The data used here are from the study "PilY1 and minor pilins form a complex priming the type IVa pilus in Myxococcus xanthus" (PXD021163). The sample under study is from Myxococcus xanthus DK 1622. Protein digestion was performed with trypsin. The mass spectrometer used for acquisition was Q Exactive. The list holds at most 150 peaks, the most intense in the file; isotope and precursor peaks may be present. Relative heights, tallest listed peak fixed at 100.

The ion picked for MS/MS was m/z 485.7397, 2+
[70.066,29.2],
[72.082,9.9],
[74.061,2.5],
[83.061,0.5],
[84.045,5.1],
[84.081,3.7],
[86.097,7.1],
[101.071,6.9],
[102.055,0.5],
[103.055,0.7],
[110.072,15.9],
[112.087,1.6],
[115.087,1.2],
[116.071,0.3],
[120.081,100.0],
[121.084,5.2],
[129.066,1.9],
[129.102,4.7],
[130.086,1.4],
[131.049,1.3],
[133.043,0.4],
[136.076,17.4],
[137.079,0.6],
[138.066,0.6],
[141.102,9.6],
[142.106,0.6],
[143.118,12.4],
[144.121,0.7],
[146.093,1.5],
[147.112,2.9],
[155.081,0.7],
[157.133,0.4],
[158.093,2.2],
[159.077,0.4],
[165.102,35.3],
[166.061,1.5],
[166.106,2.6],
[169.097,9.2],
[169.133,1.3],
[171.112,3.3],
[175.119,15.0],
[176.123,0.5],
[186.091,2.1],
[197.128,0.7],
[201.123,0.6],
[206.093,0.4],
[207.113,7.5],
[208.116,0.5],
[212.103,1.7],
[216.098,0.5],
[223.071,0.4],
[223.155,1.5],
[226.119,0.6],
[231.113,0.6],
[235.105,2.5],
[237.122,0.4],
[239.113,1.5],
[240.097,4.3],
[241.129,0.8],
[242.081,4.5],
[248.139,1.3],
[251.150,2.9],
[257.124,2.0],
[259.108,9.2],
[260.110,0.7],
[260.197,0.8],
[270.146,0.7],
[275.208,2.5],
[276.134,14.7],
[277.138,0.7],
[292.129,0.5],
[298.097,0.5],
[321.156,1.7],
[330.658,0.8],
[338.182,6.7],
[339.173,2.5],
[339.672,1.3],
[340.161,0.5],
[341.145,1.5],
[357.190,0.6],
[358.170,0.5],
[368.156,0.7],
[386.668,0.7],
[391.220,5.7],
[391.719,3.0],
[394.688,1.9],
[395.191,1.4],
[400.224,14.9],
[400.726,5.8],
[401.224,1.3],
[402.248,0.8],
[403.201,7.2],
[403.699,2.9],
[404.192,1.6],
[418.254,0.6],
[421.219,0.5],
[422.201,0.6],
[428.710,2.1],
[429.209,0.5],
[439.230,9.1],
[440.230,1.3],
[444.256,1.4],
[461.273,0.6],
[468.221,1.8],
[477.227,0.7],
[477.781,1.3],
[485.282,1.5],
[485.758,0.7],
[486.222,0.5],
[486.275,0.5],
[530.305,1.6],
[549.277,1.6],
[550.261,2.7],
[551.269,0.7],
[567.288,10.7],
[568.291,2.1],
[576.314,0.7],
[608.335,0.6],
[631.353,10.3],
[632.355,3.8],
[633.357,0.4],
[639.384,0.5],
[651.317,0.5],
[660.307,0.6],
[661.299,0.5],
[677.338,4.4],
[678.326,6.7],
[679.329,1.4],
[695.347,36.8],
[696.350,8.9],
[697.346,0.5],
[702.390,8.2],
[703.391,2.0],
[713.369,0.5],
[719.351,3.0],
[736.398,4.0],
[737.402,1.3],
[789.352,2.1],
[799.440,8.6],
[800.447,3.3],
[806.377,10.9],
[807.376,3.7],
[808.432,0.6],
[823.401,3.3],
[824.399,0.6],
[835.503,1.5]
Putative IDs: {"FQQQTYR": 0.99}
Chemical formula: C43H63N13O13
Error: -2.0 ppm
Share of listed intensity explained: 51%
Bond coverage: 6 of 6
Precursor neutral mass: 969.465 Da
Order not shown by the fragments: none
Explained peaks:
120.081 immonium F
695.347 y5
136.076 immonium Y
175.119 y1
276.134 b2
806.377 y6-NH3
567.288 y4
259.108 b2-NH3
439.230 y3
696.350 y5 13C
403.201 y6-H2O(2+)
101.071 immonium Q
678.326 y5-NH3
338.182 y2
121.084 immonium F 13C
84.045 immonium Q-NH3
677.338 y5-H2O
807.376 y6-NH3 13C
823.401 y6
403.699 y6-H2O(2+) 13C
550.261 y4-NH3
339.173 y5-H2O(2+)
74.061 immonium T
158.093 y1-NH3
568.291 y4 13C
257.124 int QQ
321.156 y2-NH3
404.192 b3
112.087 immonium R-NH3
549.277 y4-H2O
679.329 y5-NH3 13C
339.672 y5-H2O(2+) 13C
248.139 a2
440.230 y3 13C
551.269 y4-NH3 13C
277.138 b2 13C
260.110 b2-NH3 13C
477.227 parent-NH3(2+)
422.201 y3-NH3
824.399 y6 13C
137.079 immonium Y 13C
176.123 y1 13C
358.170 int QQT
421.219 y3-H2O
340.161 int QQT-H2O
Further peaks fit a co-eluting peptide: AVPATQQVR [z=2] - b2 171.112, y3 402.248, y4 530.305, y5 631.353, y6 702.390, y7 799.440